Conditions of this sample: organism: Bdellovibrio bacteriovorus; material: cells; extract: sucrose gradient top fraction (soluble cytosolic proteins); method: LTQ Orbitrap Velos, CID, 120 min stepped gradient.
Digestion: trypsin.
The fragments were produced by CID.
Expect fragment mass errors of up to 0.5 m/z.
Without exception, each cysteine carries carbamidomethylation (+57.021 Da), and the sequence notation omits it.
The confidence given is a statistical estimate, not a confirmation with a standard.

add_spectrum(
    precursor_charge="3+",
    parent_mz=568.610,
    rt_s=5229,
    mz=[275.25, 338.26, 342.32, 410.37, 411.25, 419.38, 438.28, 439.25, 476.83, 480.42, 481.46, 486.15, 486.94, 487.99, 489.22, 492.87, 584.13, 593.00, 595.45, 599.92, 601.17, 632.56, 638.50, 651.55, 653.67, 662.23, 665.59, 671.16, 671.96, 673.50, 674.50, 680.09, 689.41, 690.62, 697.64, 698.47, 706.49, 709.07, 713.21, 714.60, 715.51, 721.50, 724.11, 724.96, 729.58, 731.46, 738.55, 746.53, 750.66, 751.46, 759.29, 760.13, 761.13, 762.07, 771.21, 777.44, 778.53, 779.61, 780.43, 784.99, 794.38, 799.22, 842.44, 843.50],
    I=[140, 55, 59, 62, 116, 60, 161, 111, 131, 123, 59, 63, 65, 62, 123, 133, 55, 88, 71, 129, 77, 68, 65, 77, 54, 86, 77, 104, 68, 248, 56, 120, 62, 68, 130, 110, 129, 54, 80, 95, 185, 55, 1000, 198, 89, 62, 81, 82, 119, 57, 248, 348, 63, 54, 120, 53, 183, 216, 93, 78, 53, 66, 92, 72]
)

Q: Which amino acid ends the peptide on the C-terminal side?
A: K = lysine.

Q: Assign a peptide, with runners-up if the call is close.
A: WATWEHFNELDKK (confidence 99%)

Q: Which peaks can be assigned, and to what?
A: y2 = 275.25, y6 = 746.53, y10++ = 673.50, y11++ = 724.11, y12++ = 759.29, b12++ = 779.61, b11-H2O++ = 706.49

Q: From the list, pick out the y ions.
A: y2, y6, y10, y11 and y12.

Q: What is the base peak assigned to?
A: The signal at m/z 724.11 is annotated y11++: the last 11 residues (TWEHFNELDKK), charge 2+.

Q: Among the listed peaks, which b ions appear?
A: b12.

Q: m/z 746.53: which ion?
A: What appears at m/z 746.53 is y6, namely the last 6 residues (NELDKK), charge 1+.